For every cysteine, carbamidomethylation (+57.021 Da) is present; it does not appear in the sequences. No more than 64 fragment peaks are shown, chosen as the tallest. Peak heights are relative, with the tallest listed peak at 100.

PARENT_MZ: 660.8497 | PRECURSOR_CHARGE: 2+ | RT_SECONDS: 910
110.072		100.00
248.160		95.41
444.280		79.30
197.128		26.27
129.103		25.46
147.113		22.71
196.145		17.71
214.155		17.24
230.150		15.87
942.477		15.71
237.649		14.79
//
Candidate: QIHSGAAPDPVTK
Match confidence: 0.90
Other contenders: nothing close
Mods: none
Theoretical neutral mass: 1319.6834 Da
Precursor error: +1.1 ppm
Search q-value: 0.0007
Assignments: 110.072 is imm. H; 248.160 is y(2); 444.280 is y(4); 197.128 is int. PV; 129.103 is y(1)-H2O; 147.113 is y(1); 214.155 is a(2); 230.150 is y(2)-H2O; 942.477 is y(10)

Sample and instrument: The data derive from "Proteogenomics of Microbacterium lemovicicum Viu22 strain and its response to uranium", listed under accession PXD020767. Sampled organism(s): Microbacterium sp. LEw-1055. Protein cleavage by trypsin. Measured on Q Exactive HF.